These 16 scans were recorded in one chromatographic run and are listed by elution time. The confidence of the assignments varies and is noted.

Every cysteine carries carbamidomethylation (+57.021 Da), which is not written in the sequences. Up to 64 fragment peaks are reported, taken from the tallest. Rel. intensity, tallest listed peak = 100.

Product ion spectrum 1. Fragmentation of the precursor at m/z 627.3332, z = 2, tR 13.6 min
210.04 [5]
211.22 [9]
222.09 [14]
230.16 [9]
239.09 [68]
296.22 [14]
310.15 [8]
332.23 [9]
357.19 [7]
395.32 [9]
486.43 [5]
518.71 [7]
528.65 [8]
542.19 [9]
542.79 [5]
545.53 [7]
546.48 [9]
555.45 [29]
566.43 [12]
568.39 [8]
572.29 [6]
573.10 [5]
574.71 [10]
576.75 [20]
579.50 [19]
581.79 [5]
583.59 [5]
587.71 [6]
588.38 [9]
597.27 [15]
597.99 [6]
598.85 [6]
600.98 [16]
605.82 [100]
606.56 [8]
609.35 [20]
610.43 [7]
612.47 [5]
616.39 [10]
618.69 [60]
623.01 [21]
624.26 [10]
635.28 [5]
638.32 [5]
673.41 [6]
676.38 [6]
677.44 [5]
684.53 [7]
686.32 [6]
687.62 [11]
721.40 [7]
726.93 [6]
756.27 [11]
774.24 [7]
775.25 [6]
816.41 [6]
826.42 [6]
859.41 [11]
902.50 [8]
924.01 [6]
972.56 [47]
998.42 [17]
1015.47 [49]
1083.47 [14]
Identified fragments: 211.22 (a2), 222.09 (b2-NH3), 239.09 (b2), 296.22 (b3), 332.23 (y3), 395.32 (b4), 576.75 (y10^2), 616.39 (y5), 618.69 (parent-H2O^2), 638.32 (b6), 859.41 (y7), 1015.47 (y9)
Likeliest peptide: THGVNELK(+43.01)NAK
Match confidence: 90%
Also possible: none

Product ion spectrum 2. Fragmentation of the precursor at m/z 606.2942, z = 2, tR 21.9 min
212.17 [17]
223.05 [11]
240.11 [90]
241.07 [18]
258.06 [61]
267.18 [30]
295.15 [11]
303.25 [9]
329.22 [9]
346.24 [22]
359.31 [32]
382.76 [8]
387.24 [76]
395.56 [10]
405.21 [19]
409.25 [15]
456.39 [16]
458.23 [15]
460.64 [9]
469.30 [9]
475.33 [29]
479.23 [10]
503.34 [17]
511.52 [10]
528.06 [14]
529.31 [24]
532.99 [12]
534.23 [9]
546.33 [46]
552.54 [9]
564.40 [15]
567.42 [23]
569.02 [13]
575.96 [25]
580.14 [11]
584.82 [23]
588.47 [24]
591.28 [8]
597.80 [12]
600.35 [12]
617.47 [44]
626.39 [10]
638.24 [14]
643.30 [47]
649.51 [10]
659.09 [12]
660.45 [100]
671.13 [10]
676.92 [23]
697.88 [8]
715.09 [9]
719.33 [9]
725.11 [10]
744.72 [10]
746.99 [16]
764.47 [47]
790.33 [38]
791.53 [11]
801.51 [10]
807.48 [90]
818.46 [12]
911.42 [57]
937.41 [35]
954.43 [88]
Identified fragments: 240.11 (b2-H2O), 258.06 (b2), 329.22 (y2-NH3), 346.24 (y2), 387.24 (b3-H2O), 405.21 (b3), 458.23 (y3-NH3), 475.33 (y3), 529.31 (y4-NH3), 546.33 (y4), 660.45 (y5), 719.33 (b6-H2O), 807.48 (y6), 954.43 (y7)
Likeliest peptide: EQFFNAEK(+43.01)R
Match confidence: 90%
Also possible: none

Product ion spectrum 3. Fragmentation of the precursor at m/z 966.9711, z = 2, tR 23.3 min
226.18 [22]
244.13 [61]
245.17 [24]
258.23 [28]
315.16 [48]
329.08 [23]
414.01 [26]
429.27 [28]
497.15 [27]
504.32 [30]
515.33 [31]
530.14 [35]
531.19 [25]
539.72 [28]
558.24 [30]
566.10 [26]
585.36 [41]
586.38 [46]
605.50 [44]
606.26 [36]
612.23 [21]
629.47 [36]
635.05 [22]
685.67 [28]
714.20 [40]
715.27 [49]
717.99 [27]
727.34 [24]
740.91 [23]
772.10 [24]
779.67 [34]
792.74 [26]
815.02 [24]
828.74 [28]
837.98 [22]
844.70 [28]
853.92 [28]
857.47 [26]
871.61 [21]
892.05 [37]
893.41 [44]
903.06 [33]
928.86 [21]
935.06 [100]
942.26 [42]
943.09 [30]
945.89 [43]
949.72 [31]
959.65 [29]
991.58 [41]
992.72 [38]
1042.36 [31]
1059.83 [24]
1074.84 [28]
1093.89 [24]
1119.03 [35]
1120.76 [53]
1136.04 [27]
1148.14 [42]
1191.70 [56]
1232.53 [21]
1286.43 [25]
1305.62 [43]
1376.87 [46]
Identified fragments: 226.18 (b2-H2O), 244.13 (b2), 315.16 (b3), 429.27 (b4), 504.32 (y4), 558.24 (b5), 605.50 (y5), 612.23 (b6-NH3), 629.47 (b6), 942.26 (b9), 943.09 (b9 isotope), 991.58 (y9)
Likeliest peptide: DQANEANAQVSSLTSAK(+43.01)R
Match confidence: 90%
Also possible: none

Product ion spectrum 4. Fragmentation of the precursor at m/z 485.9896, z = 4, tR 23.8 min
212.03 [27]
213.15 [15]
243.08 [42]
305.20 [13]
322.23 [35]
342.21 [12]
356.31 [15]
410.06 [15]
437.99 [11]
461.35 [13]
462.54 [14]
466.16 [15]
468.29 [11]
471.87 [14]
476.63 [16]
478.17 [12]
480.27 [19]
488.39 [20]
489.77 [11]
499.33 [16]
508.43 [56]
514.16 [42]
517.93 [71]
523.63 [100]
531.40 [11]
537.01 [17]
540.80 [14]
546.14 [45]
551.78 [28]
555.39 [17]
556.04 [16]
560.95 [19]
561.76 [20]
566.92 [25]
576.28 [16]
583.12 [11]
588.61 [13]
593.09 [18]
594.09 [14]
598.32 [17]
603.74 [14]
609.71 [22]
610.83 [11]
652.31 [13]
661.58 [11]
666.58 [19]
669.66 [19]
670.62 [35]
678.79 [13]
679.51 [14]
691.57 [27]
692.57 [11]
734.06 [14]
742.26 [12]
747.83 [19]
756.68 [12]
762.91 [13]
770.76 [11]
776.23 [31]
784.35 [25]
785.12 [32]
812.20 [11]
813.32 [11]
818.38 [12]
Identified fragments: 322.23 (a2 or y8^3), 478.17 (b3), 523.63 (b12^3), 546.14 (b8^2), 576.28 (b4-NH3), 593.09 (y10^2 or b4), 678.79 (b10^2), 784.35 (b12^2), 813.32 (b6)
Likeliest peptide: WYKDYGYDKHPNIQI picked at isotope +1
Match confidence: 98%
Also possible: none

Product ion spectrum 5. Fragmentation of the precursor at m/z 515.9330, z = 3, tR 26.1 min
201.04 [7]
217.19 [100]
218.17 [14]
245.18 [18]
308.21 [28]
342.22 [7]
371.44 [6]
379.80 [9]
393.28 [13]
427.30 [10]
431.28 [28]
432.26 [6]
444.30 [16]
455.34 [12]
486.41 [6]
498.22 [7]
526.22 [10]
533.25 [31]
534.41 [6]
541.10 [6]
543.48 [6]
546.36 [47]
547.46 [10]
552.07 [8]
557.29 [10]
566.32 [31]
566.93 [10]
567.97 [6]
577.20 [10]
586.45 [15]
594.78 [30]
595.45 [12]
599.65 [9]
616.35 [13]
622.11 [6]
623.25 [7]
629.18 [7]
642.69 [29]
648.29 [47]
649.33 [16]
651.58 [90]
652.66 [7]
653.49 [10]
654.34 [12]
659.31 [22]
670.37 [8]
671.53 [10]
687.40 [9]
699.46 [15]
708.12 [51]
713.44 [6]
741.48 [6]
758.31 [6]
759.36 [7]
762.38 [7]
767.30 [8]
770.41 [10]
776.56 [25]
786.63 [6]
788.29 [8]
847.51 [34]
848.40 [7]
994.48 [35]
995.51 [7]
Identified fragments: 217.19 (a2), 245.18 (b2), 379.80 (y7-H2O^2), 533.25 (y5), 566.32 (y10^2), 594.78 (y11^2), 648.29 (y6), 649.33 (y6 isotope), 651.58 (y12^2), 708.12 (y13^2 or b13^2), 759.36 (y7-NH3), 770.41 (b7), 776.56 (y7), 847.51 (y8), 848.40 (y8 isotope), 994.48 (y9)
Likeliest peptide: MLLGHFAQN(+0.98)GTSRI
Match confidence: 98%
Also possible: none

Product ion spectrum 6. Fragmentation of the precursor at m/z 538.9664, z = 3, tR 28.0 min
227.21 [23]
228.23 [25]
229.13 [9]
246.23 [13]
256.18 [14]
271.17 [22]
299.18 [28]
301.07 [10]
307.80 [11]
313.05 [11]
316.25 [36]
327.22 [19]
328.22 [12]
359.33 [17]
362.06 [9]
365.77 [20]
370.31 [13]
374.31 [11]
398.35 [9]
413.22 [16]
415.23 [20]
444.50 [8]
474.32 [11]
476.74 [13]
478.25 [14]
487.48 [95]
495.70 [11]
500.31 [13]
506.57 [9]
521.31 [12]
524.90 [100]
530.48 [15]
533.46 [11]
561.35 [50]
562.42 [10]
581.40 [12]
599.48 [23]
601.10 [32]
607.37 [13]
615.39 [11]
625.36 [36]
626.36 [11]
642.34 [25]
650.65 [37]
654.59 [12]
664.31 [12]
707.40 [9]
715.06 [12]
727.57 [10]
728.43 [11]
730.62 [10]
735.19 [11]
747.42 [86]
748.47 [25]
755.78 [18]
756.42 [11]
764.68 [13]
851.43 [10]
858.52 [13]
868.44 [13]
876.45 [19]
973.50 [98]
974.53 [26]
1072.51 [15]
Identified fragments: 228.23 (y2-H2O), 246.23 (y2), 299.18 (b3-NH3), 316.25 (b3), 359.33 (y3), 370.31 (b7^2), 374.31 (y6^2), 415.23 (b4), 474.32 (y4), 487.48 (y8^2), 561.35 (y5), 562.42 (y5 isotope), 601.10 (y10^2), 625.36 (b6-NH3), 626.36 (b6-NH3 isotope), 642.34 (b6), 650.65 (y11^2), 735.19 (b13^2), 747.42 (y6), 748.47 (y6 isotope), 764.68 (y13^2), 868.44 (b8), 876.45 (y7), 973.50 (y8), 974.53 (y8 isotope), 1072.51 (y9)
Likeliest peptide: SGK(+43.01)VKVPEWSDLVK
Match confidence: 85%
Also possible: none

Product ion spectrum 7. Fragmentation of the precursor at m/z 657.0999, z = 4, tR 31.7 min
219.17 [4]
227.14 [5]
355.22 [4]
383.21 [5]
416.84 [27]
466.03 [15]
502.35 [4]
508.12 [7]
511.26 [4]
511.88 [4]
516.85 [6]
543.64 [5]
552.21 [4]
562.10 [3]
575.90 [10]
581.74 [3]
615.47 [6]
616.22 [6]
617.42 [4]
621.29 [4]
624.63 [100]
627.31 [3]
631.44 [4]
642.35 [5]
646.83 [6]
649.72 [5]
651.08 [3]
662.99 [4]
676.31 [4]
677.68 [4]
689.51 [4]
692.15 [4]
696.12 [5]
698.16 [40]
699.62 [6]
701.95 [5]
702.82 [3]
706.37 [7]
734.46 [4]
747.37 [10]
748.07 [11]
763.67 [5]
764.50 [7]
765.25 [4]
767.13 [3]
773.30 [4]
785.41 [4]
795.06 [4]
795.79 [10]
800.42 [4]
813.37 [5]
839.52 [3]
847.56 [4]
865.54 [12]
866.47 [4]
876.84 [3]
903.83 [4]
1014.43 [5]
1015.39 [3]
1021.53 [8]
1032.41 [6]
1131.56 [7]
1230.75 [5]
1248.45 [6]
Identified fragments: 355.22 (b3-H2O), 416.84 (y11^3), 466.03 (y12^3 or b8^2), 575.90 (y10^2), 624.63 (y11^2), 698.16 (y12^2), 747.37 (y13^2 or y6-NH3), 764.50 (y6), 865.54 (y7), 866.47 (y7 isotope), 1021.53 (y9), 1032.41 (b9), 1131.56 (b10), 1230.75 (b11)
Likeliest peptide: MKLIESNDTVVFPEGVTFTVKNR picked at isotope +1
Match confidence: 99%
Also possible: none

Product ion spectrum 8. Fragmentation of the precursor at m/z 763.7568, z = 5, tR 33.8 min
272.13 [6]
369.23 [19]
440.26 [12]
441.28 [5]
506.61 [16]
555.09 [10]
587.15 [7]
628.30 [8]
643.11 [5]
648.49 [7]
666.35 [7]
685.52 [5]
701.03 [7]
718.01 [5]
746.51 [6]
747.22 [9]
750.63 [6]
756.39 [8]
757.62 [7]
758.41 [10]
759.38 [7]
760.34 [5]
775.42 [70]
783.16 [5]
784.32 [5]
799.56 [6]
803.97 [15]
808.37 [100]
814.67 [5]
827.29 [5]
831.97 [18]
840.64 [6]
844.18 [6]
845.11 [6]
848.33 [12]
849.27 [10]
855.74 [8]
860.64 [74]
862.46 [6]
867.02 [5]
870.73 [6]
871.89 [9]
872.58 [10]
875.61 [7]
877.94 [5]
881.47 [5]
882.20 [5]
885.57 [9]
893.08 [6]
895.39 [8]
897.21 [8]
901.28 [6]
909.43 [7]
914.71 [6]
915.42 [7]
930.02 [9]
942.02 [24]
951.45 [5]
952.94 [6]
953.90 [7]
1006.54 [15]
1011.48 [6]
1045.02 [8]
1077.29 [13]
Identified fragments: nothing assigned
Likeliest peptide: none found

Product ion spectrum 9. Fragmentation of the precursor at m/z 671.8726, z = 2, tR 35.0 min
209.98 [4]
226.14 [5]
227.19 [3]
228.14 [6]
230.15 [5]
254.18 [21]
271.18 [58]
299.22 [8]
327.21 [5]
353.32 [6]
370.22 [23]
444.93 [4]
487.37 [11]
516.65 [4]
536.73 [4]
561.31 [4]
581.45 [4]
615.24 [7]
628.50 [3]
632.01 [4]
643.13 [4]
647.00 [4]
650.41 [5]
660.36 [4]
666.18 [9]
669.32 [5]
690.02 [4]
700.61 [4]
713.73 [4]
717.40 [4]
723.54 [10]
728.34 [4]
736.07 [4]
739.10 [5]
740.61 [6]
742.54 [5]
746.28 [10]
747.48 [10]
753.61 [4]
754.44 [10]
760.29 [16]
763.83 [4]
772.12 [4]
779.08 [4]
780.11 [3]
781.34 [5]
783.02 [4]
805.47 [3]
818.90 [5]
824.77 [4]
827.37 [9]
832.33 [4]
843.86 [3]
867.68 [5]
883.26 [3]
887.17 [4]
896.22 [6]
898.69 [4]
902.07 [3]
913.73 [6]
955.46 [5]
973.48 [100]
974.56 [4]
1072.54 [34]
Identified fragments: 228.14 (y2-H2O), 254.18 (b2-NH3), 271.18 (b2), 353.32 (b3-NH3), 370.22 (b3), 487.37 (y8^2), 536.73 (y9^2), 561.31 (y5), 747.48 (y6), 754.44 (a6), 955.46 (y8-H2O), 973.48 (y8), 974.56 (y8 isotope), 1072.54 (y9)
Likeliest peptide: VK(+43.01)VPEWSDLVK
Match confidence: 40%
Also possible: none

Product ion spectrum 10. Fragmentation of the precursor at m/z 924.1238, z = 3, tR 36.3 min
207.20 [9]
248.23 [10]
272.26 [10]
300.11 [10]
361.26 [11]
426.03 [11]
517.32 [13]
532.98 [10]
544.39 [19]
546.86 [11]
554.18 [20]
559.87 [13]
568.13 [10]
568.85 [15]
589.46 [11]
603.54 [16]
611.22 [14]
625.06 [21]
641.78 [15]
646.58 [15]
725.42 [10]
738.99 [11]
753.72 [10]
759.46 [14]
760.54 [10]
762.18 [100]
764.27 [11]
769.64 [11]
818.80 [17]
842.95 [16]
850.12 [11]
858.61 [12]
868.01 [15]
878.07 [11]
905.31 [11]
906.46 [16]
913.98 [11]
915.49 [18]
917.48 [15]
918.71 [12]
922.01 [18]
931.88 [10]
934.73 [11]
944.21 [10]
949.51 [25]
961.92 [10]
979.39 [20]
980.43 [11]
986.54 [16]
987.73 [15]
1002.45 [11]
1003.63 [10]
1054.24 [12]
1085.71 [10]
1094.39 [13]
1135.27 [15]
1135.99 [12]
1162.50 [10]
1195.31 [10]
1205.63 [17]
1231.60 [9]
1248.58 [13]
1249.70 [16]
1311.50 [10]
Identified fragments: 248.23 (y2), 361.26 (y3), 426.03 (b7^2), 517.32 (y5), 625.06 (b10^2), 759.46 (y7), 762.18 (y14^2), 818.80 (y15^2), 949.51 (b8), 979.39 (y9), 980.43 (y9 isotope), 1205.63 (b21^2 or y11-H2O), 1231.60 (b10-NH3), 1248.58 (b10)
Likeliest peptide: AYDSKK(+43.01)NVWIPDSEDGYIEGVITK
Match confidence: 25%
Also possible: AYDSK(+43.01)KNVWIPDSEDGYIEGVITK (prob. 15%)
Localization is not certain.

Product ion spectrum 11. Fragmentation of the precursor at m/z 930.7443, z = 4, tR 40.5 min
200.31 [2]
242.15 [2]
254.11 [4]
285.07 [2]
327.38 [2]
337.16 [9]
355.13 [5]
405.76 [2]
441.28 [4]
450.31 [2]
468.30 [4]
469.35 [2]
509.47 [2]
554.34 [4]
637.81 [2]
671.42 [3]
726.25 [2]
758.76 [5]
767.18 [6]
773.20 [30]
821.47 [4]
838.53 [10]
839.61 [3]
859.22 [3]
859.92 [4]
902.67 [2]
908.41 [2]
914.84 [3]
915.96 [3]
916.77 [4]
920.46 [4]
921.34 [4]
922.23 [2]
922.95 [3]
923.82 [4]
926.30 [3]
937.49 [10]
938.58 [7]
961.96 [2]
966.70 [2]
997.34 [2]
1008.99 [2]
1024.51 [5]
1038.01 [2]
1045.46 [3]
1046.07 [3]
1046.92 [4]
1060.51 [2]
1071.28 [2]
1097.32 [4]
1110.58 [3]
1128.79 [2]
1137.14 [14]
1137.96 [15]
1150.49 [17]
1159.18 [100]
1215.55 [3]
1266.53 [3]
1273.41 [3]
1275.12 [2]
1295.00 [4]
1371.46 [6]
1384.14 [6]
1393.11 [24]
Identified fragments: 200.31 (b2), 554.34 (b5), 671.42 (y6), 773.20 (y21^3), 821.47 (b8-NH3), 838.53 (b8), 839.61 (b8 isotope), 920.46 (b9-NH3), 937.49 (b9), 938.58 (b9 isotope), 1045.46 (y19^2), 1150.49 (y21-NH3^2)
Likeliest peptide: AQIQIGNIVPVGTLPEGTTICNVENK(+43.01)SGDRGVIAR
Match confidence: 30%
Also possible: none

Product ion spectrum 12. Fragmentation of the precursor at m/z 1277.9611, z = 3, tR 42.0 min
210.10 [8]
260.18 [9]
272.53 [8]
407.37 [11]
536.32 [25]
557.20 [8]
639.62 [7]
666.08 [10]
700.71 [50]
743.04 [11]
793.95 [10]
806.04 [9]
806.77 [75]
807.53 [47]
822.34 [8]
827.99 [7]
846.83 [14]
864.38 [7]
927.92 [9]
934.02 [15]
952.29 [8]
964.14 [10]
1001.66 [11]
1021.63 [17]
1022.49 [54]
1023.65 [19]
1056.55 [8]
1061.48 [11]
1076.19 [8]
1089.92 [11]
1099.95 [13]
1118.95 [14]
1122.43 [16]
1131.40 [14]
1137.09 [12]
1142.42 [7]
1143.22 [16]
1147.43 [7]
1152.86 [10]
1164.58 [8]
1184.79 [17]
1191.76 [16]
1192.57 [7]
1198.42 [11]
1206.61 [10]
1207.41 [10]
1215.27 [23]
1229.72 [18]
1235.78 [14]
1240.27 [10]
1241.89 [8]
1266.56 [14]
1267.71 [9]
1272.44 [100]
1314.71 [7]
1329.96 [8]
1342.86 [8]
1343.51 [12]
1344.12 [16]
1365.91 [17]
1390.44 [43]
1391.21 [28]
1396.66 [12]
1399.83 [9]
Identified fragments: 260.18 (y2), 407.37 (y3 or b6^2), 536.32 (y4), 700.71 (b11^2), 806.77 (b13^2), 864.38 (y7), 964.14 (b16^2), 1021.63 (b17^2), 1142.42 (b31^3), 1147.43 (y10), 1241.89 (b22^2), 1342.86 (b24^2), 1390.44 (b25-H2O^2)
Likeliest peptide: FKQRPREEQAEPDGEEDALNAAAMLGIQAEEFLK picked at isotope +1
Match confidence: 85%
Also possible: none

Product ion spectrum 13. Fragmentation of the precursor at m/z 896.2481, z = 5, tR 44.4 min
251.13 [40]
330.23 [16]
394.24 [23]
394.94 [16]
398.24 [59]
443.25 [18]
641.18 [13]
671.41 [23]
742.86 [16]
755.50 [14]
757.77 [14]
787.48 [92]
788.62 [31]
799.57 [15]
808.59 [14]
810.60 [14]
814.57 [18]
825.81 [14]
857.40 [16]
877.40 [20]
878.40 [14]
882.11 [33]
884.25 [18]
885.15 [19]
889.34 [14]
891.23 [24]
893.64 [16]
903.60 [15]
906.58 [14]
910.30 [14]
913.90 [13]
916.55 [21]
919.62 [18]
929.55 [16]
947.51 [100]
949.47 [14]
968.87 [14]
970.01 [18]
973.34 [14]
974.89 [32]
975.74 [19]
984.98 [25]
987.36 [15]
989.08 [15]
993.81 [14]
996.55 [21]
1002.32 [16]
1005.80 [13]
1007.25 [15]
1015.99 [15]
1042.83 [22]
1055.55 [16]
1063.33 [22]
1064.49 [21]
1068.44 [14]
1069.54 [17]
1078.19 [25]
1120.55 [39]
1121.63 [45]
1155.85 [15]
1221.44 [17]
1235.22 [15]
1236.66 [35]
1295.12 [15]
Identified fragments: 251.13 (b2), 394.24 (y7^2), 398.24 (b3), 787.48 (y7), 788.62 (y7 isotope), 877.40 (y15^2), 916.55 (y8), 987.36 (b18^2), 996.55 (b9-H2O), 1055.55 (b19^2), 1120.55 (b20^2), 1155.85 (b21^2)
Likeliest peptide: IHFPLAAYTPLISADKAYHEALSVNDITNSCFEPANQMVK picked at isotope +1
Match confidence: 90%
Also possible: none

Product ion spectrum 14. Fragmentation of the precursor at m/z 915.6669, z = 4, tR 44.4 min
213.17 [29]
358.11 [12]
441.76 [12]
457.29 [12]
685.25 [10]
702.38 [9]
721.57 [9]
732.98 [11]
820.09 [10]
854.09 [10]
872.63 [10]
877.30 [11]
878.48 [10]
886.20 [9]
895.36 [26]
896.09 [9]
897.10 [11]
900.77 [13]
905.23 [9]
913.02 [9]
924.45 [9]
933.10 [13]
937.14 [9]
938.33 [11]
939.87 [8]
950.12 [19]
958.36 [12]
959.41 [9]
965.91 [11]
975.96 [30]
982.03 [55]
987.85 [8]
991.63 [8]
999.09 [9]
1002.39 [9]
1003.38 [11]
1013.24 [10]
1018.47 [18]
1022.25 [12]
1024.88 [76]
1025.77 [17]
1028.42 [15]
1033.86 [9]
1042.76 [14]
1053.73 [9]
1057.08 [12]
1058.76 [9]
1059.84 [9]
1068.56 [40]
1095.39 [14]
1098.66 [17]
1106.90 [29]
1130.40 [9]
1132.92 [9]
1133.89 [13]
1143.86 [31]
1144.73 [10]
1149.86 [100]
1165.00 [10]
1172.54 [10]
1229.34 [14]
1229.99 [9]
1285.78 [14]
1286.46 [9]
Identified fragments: 213.17 (b2), 441.76 (y7^2), 457.29 (b4), 895.36 (y16^2), 1024.88 (y18^2), 1068.56 (y27^3), 1098.66 (y19^2), 1149.86 (y29^3), 1172.54 (y20^2), 1229.34 (y21^2), 1285.78 (y22^2)
Likeliest peptide: VIEDMEENELNFFMKYGELGGESDVRDAYMK picked at isotope +1
Match confidence: 90%
Also possible: none

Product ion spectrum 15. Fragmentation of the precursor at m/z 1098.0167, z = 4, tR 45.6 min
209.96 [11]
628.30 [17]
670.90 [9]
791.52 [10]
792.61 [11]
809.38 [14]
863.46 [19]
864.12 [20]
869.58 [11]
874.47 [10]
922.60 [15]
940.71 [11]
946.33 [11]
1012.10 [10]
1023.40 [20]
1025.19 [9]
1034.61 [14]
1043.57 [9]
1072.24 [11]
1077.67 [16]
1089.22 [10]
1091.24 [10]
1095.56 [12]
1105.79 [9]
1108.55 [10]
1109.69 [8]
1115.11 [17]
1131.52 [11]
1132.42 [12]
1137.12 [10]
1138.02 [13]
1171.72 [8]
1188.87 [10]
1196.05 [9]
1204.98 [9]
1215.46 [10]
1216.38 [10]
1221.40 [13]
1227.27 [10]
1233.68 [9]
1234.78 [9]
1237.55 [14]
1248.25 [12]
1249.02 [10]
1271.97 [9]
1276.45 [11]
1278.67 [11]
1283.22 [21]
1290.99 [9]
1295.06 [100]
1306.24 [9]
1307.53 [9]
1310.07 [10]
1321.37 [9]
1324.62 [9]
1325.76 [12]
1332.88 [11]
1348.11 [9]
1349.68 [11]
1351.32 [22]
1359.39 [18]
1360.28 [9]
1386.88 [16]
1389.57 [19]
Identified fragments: nothing assigned
Likeliest peptide: no confident match

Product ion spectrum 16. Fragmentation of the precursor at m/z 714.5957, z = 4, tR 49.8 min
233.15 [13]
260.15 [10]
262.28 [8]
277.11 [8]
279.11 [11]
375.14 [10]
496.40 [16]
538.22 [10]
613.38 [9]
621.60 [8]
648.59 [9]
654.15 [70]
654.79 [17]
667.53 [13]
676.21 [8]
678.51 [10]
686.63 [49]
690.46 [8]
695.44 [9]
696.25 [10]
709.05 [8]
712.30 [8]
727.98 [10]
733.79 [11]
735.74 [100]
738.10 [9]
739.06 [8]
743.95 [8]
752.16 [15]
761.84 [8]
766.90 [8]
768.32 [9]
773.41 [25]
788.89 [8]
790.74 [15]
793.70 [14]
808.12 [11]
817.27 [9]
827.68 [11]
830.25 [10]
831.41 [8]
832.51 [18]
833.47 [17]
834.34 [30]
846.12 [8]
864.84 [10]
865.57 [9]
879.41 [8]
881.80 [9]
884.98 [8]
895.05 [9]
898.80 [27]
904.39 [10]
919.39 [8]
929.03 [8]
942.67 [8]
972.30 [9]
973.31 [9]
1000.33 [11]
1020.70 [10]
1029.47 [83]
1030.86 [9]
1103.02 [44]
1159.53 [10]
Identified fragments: 260.15 (b3), 375.14 (b4), 496.40 (y3), 538.22 (b5), 648.59 (y15^3), 686.63 (y17^3), 735.74 (y18^3), 773.41 (y19^3), 790.74 (y12^2), 827.68 (y20^3), 834.34 (y13^2), 879.41 (y6-NH3), 898.80 (y14^2), 904.39 (y22^3), 972.30 (y15^2), 1029.47 (y17^2), 1103.02 (y18^2), 1159.53 (y19^2)
Likeliest peptide: SGDDYLFGGFESLEKTVIREDWYK picked at isotope +1
Match confidence: 99%
Also possible: none

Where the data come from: In terms of species, the sample is from Caenorhabditis elegans. Young adult worms homogenized in NP-40 lysis buffer, Benzonase-treated; insoluble pellet washed, amyloids recovered in water washes and salted out with 200 mM NaCl; trypsin and chymotrypsin digestion; Orbitrap Fusion Lumos LC-MS/MS. Experimental condition: strain: N2; genotype: wild type; material: whole worms; time: young adult; extract: amyloid enrichment (water-recovered, NaCl-precipitated insoluble fraction). Digestion protease: trypsin. Instrument and fragmentation method: Orbitrap Fusion Lumos, HCD. MS2 resolution: low (0.5 m/z tolerance).